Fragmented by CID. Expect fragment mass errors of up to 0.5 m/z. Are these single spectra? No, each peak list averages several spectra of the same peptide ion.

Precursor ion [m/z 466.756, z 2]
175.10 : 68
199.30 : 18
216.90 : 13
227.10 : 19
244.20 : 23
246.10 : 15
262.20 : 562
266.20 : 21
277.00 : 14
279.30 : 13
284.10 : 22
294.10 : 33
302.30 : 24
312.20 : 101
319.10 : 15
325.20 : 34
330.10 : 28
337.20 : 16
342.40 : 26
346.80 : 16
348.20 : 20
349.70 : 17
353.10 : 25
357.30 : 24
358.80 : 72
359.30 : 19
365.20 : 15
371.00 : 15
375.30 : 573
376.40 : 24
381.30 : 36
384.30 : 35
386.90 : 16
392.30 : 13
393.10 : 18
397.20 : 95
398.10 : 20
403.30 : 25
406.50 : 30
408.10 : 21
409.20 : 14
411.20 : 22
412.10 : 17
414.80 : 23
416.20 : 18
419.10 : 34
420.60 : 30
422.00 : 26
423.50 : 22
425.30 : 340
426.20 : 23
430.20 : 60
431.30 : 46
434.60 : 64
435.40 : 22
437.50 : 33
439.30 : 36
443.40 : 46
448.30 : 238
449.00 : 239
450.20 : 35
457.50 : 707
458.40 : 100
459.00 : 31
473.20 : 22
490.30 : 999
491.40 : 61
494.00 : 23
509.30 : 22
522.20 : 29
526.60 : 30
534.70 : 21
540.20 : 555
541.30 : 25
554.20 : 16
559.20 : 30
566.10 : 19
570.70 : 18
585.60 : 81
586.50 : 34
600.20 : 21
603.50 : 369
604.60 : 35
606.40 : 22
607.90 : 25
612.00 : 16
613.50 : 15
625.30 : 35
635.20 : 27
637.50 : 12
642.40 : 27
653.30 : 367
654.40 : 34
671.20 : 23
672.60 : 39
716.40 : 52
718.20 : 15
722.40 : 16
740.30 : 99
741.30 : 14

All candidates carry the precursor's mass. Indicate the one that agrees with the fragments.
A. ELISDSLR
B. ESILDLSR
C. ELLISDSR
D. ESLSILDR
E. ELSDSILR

ESILDLSR, choice B.

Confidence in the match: 99%
Annotation:
y1+	175.10
y2+	262.20
b3-H2O+	312.20
y3+	375.30
y3+ isotope	376.40
b4-H2O+	425.30
b4-H2O+ isotope	426.20
b4+	443.40
precursor-H2O++	457.50
y4+	490.30
y4+ isotope	491.40
y5+	603.50
y5+ isotope	604.60
b6-H2O+	653.30
b6-H2O+ isotope	654.40
y6+	716.40
b7-H2O+	740.30
b7-H2O+ isotope	741.30